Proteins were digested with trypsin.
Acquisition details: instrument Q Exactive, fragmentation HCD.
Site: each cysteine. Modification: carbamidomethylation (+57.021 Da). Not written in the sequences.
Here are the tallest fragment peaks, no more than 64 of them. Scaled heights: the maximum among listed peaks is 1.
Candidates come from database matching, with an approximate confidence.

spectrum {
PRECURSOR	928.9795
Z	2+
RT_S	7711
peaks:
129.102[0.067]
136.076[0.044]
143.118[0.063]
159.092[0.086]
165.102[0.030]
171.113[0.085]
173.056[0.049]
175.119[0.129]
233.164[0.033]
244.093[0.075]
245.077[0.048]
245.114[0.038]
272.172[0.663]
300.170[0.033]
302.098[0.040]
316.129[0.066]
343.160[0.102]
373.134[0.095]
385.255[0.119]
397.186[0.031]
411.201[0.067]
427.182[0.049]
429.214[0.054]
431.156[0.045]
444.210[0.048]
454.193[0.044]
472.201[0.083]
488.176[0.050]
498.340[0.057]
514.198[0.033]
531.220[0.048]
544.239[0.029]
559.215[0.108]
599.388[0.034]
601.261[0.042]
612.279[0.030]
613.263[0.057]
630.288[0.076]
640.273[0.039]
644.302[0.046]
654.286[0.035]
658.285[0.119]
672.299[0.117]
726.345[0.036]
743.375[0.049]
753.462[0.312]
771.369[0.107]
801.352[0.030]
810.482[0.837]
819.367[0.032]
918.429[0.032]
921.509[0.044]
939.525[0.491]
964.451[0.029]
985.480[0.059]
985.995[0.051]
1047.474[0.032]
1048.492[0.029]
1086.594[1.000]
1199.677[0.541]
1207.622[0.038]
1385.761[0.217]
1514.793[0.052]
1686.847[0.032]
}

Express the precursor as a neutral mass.
1855.944 Da, the result of (m/z minus 1.00728) times 2.

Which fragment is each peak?
175.12 y1, 272.17 y2, 385.26 y3, 498.34 y4, 599.39 y5, 753.46 y7, 810.48 y8, 939.53 y9, 1086.59 y10, 1199.68 y11, 1385.76 y12, 1514.79 y13, 1686.85 y15, 171.11 b2, 343.16 b4, 472.20 b5, 658.29 b6, 771.37 b7, 918.43 b8, 1047.47 b9, 921.51 y9-H2O, 454.19 b5-H2O, 640.27 b6-H2O, 143.12 a2, 444.21 a5, 630.29 a6, 743.38 a7, 173.06 int(GD), 244.09 int(AGD), 245.08 int(DE), 300.17 int(WL), 302.10 int(GDE), 316.13 int(EW), 373.13 int(AGDE), 411.20 int(EWL-H2O), 429.21 int(EWL), 431.16 int(DEW), 488.18 int(GDEW), 544.24 int(DEWL), 159.09 immonium W

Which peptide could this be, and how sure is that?
  VAGDEWLFEGPGTLIPR | 99%

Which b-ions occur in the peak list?
b2, b4, b5, b6, b7, b8 and b9.

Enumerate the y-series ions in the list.
y1, y2, y3, y4, y5, y7, y8, y9, y10, y11, y12, y13 and y15.

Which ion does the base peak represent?
The ion observed at m/z 1086.594 is y10. It represents the last 10 residues (FEGPGTLIPR), charge 1+.